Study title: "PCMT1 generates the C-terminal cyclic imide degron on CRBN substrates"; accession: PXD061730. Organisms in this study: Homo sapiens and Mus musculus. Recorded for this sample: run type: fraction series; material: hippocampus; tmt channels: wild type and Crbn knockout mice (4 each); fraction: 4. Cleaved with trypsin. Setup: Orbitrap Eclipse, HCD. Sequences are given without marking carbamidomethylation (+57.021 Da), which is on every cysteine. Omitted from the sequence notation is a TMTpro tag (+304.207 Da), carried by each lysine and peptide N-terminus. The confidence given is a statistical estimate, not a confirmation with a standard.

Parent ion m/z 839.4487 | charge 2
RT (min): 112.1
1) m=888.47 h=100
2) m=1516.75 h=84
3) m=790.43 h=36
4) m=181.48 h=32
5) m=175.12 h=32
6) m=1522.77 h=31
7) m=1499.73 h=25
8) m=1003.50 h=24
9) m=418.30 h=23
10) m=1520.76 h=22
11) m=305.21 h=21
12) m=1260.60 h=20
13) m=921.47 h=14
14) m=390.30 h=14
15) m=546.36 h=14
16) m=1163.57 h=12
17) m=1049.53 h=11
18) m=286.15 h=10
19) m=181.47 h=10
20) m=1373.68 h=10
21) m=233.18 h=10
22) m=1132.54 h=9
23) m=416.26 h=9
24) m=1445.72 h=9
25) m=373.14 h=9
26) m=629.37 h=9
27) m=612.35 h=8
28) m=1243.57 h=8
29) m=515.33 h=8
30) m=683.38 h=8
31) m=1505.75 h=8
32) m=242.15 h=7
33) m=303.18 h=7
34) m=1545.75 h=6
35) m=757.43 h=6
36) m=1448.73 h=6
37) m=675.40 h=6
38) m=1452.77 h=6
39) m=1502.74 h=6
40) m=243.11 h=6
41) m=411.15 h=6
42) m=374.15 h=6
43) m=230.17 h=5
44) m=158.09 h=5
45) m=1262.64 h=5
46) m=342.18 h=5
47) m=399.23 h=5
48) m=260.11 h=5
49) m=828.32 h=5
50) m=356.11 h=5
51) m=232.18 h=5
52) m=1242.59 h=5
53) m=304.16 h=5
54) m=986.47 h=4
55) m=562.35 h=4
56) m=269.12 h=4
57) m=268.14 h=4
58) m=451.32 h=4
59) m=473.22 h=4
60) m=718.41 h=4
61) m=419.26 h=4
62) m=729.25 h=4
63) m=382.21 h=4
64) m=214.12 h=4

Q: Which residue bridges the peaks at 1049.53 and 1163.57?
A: gap=114.04; residue=asparagine (N); residue mass=114.04

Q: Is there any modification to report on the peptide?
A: No modification to report.

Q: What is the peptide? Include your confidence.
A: LQEDMQNVLQR
Probability: 99%

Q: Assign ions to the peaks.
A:
158.09 → y(1)-NH3
175.12 → y(1)
214.12 → int(NV)
242.15 → int(LQ)
243.11 → int(QN)
260.11 → int(MQ)
286.15 → y(2)-NH3
303.18 → y(2)
305.21 → cleaved tag
342.18 → int(QNV)
373.14 → int(QED)
374.15 → int(MQN)
390.30 → a(1)
399.23 → y(3)-NH3
416.26 → y(3)
418.30 → b(1)
473.22 → int(MQNV)
515.33 → y(4)
546.36 → b(2)
612.35 → y(5)-NH3
629.37 → y(5)
675.40 → b(3)
757.43 → y(6)
790.43 → b(4)
888.47 → y(7)
921.47 → b(5)
986.47 → y(8)-NH3
1003.50 → y(8)
1049.53 → b(6)
1132.54 → y(9)
1163.57 → b(7)
1242.59 → y(10)-H2O
1243.57 → y(10)-NH3
1260.60 → y(10)
1262.64 → b(8)